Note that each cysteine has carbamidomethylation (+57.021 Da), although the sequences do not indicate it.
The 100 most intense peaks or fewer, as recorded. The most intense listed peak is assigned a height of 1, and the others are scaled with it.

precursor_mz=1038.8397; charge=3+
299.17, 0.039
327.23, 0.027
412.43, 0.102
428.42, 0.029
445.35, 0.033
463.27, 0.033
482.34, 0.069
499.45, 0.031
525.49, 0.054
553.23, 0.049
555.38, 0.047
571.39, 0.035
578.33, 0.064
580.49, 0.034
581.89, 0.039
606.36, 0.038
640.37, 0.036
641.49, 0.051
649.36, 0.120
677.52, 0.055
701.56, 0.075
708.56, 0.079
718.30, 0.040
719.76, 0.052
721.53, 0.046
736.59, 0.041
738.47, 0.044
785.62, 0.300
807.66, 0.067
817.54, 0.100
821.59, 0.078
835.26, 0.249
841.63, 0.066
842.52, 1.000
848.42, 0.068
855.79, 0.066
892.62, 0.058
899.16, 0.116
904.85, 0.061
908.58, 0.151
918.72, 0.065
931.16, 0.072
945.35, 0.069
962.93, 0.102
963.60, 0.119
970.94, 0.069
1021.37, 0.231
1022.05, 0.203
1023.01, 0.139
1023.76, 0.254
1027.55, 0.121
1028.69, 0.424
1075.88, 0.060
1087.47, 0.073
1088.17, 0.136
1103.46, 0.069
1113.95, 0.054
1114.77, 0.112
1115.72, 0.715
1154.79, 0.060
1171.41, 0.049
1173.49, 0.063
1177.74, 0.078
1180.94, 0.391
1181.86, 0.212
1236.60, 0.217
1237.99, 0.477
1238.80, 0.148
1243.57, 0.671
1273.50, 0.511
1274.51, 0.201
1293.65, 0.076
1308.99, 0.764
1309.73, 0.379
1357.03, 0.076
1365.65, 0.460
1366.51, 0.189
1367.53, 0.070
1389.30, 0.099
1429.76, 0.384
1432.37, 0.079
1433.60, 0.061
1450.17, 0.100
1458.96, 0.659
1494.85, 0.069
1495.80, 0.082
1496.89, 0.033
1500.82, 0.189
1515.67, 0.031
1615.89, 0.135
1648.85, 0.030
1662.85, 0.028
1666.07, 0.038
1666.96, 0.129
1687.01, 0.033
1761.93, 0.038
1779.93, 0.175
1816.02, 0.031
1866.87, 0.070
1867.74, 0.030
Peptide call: AQGEIAANWEGQAFSR(+10.01)FEEQFQQLSPK(+8.01) (prob. 99%)
Molecular formula: C126[13C]12H202N32[15N]6O44 | Theoretical neutral mass: 3113.4962 Da | Intensity explained: 24% | Bond coverage: 12 of 26
Matched peaks:
m/z 580.49: y5
m/z 708.56: y6 +Q
m/z 428.42: y7(2+) +F
m/z 821.59: y13(2+)
m/z 1087.47: y18(2+)
m/z 1180.94: y19(2+) +W
m/z 1237.99: y20(2+) +N
m/z 1273.50: y21(2+) +A
m/z 1308.99: y22(2+) +A
m/z 1365.65: y23(2+) +I
m/z 1429.76: y24(2+) +E
m/z 641.49: b7
m/z 1432.37: b25(2+)
m/z 553.23: b6-NH3

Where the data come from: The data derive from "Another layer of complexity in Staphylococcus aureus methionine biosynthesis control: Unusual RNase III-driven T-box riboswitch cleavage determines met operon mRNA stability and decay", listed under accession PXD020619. The sample comes from Staphylococcus aureus subsp. aureus str. Newman. Sample details: strain: Newman; material: cells; medium: chemically defined medium without methionine; treatment: methionine addition after methionine deprivation; dose: 10 mM methionine. Proteins were cut into peptides with trypsin. The fragment scans are low resolution (about ±0.5 m/z).